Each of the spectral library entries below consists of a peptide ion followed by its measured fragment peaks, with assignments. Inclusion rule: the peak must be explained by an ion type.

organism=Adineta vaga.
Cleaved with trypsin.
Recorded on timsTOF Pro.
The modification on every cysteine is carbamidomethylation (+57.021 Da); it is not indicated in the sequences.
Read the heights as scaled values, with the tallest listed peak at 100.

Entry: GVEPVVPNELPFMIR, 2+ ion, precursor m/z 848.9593
296.198 7 int(PVV)
326.170 2 int(VEP)
340.184 2 int(ELP)
383.196 2 b4
425.243 2 int(VEPV)
454.266 3 a5
464.252 2 b5-H2O
482.265 14 b5
553.337 4 a6
563.318 2 b6-H2O
581.330 39 b6
608.331 8 y10^2
663.366 12 y5
776.447 4 y6
839.951 3 precursor-H2O^2
905.500 4 y7
1019.530 6 y8
1034.553 2 b10
1116.586 100 y9
1215.654 8 y10
1314.716 2 y11
1411.777 57 y12
1540.826 11 y13
Assignment confidence: 0.99